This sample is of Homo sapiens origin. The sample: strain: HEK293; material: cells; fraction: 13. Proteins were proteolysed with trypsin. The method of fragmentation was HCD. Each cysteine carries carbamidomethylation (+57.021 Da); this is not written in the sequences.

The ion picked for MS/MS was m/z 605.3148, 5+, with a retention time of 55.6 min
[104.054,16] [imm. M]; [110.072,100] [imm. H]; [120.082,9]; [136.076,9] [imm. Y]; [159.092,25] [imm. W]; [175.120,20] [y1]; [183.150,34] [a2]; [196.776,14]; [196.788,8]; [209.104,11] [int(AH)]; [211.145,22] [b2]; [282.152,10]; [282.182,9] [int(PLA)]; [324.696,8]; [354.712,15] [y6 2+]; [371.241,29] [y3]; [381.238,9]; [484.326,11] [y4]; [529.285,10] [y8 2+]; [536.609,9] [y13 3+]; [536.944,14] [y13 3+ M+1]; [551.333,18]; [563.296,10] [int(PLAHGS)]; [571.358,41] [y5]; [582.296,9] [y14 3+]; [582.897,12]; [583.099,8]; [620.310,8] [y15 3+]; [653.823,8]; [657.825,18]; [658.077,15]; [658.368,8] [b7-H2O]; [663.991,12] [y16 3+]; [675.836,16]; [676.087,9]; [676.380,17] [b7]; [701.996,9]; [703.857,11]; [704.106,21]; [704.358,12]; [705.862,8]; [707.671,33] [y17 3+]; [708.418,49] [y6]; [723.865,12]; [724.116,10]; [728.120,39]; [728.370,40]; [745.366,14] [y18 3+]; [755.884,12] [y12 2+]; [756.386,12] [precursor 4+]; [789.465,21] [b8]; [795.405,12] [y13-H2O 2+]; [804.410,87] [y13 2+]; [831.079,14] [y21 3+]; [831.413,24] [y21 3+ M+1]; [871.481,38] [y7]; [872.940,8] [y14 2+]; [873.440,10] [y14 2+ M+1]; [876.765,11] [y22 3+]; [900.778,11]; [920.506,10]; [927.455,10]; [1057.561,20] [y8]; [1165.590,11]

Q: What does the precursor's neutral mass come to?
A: Neutral mass: 3021.538 Da; formula: (m/z − 1.00728) × 5.

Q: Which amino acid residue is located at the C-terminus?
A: R (arginine).

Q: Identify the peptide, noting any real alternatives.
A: LPLAHGSLLMMNHPTNTHWYHSLPVR
Estimated confidence: 99%
Not ruled out: none close

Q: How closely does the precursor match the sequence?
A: Calculation gives m/z 605.3116, hence an error of +5.2 ppm.

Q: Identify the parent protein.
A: DNA oxidative demethylase ALKBH2 (ALKBH2, Q6NS38), residues 216 to 241.